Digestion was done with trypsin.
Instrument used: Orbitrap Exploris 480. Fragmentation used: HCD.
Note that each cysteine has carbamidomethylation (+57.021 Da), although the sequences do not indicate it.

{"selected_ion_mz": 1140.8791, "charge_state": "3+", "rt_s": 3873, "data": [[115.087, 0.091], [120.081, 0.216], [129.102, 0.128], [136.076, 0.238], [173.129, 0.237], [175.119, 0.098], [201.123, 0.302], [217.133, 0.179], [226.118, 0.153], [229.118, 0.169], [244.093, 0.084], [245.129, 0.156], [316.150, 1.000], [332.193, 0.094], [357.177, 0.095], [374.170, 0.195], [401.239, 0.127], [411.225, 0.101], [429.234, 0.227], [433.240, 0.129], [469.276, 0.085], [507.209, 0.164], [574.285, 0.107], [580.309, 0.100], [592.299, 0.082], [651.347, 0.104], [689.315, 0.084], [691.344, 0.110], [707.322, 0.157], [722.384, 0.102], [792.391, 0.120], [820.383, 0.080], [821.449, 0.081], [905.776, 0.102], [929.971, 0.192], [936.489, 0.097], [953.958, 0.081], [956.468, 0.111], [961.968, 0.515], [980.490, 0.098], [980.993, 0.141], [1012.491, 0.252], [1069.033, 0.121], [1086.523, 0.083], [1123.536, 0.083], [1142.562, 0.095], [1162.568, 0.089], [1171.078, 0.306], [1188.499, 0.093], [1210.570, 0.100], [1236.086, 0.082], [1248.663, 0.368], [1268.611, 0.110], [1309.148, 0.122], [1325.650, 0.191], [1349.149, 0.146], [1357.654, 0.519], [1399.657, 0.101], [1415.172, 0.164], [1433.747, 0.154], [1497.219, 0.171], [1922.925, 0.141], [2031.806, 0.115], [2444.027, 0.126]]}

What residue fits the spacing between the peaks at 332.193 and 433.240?
The match is threonine (T): gap 101.047, residue mass 101.048.

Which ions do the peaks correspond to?
y3 (332.19); y4 (433.24); y5 (580.31); y6 (651.35); y7 (722.38); y8 (821.45); y8²⁺ (411.23); y12 (1248.66); y14 (1433.75); y19 (1922.93); y19²⁺ (961.97); y20²⁺ (1012.49); y21²⁺ (1069.03); y22²⁺ (1142.56); y23²⁺ (1171.08); y26²⁺ (1357.65); y27²⁺ (1415.17); b2 (201.12); b3 (316.15); b4 (429.23); b5 (592.30); b6 (707.32); y1-H2O (129.10); y19-CH4SO²⁺ (929.97); y20-CH4SO²⁺ (980.49); y23-NH3²⁺ (1162.57); y26-NH3²⁺ (1349.15); b5-H2O (574.29); b6-H2O (689.32); a2 (173.13); a4 (401.24); internal-PF-CO (217.13); internal-LD (229.12); internal-PF (245.13); internal-DVAA (357.18); internal-PFE (374.17); internal-DLYD (507.21); internal-PFEGFL (691.34); F immonium (120.08); Y immonium (136.08); y20-CH4SO²⁺+i (980.99)

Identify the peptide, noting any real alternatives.
SLDLYDPFEGFLTPSGM[+15.9949]TNAPSKDVAAFTNAK - 90%; SLDLYDPFEGFLTP[+15.9949]SGMTNAPSKDVAAFTNAK - 5%
Too few site-determining ions to place the modification firmly.